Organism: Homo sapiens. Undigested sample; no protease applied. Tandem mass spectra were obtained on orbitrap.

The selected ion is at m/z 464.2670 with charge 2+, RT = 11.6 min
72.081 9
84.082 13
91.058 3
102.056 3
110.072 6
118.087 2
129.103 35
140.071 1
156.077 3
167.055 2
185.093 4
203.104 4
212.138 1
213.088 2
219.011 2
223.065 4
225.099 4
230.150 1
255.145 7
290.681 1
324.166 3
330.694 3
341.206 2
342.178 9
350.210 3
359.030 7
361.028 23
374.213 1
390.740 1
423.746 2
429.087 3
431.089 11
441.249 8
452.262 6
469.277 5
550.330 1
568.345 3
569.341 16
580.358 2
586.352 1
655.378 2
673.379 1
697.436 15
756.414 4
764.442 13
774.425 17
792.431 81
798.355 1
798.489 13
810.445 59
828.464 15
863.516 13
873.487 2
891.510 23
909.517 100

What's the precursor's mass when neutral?
Subtract 1.00728 from the m/z and multiply the result by 2: 926.519 Da.

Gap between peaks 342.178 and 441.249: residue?
Between the peaks lies a gap of 99.071, matching valine (V), for which the residue mass is 99.068.

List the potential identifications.
ETKKVSHV (0.99)

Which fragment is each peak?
[(118.087, "y1 +V"), (255.145, "y2 +H"), (342.178, "y3 +S"), (441.249, "y4 +V"), (569.341, "y5 +K"), (697.436, "y6 +K"), (798.489, "y7 +T"), (586.352, "b5"), (673.379, "b6 +S"), (810.445, "b7 +H"), (324.166, "y3-H2O"), (390.740, "y7-H2O^2"), (213.088, "b2-H2O"), (469.277, "b4-H2O"), (568.345, "b5-H2O"), (655.378, "b6-H2O"), (792.431, "b7-H2O"), (102.056, "a1"), (203.104, "a2"), (212.138, "internal TK-H2O"), (225.099, "internal SH"), (230.150, "internal TK"), (452.262, "internal KVSH"), (72.081, "imm(V)"), (84.082, "imm(K-NH3)"), (110.072, "imm(H)")]

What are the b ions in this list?
b5, b6 and b7.